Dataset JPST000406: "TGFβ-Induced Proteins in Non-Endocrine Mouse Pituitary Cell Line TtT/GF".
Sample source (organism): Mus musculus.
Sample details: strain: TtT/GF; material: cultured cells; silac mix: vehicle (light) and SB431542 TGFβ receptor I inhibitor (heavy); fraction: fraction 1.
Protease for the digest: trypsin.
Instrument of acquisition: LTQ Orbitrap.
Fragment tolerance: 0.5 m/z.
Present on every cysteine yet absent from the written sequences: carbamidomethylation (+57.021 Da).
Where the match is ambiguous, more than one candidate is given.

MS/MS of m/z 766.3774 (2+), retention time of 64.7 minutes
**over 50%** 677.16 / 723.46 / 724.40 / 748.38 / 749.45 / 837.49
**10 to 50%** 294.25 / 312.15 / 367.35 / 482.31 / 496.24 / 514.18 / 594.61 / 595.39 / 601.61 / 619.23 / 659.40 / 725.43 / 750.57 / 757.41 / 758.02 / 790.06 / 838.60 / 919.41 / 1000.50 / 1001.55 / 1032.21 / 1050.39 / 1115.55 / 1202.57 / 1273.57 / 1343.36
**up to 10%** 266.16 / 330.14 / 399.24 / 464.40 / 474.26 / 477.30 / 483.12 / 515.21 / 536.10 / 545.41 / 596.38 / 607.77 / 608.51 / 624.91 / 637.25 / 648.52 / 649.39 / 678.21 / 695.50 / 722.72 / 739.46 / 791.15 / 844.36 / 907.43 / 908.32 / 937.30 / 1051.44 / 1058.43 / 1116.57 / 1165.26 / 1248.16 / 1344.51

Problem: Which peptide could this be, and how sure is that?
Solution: EEASDYLELDTIK[Label:13C(6)]
How sure: very strong, 99%
Alternatives: -

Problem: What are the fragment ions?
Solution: [(266.16, "y2"), (367.35, "y3"), (482.31, "y4"), (595.39, "y5"), (724.40, "y6"), (837.49, "y7"), (1000.50, "y8"), (1115.55, "y9"), (1202.57, "y10"), (1273.57, "y11"), (637.25, "y11^2"), (330.14, "b3"), (937.30, "b8"), (1050.39, "b9"), (464.40, "y4-H2O"), (312.15, "b3-H2O"), (399.24, "b4-H2O"), (514.18, "b5-H2O"), (677.16, "b6-H2O"), (919.41, "b8-H2O"), (757.41, "precursor-H2O^2"), (483.12, "y4 M+1"), (515.21, "b5-H2O M+1"), (596.38, "y5 M+1"), (678.21, "b6-H2O M+1"), (725.43, "y6 M+1"), (838.60, "y7 M+1"), (1001.55, "y8 M+1"), (1051.44, "b9 M+1"), (1116.57, "y9 M+1")]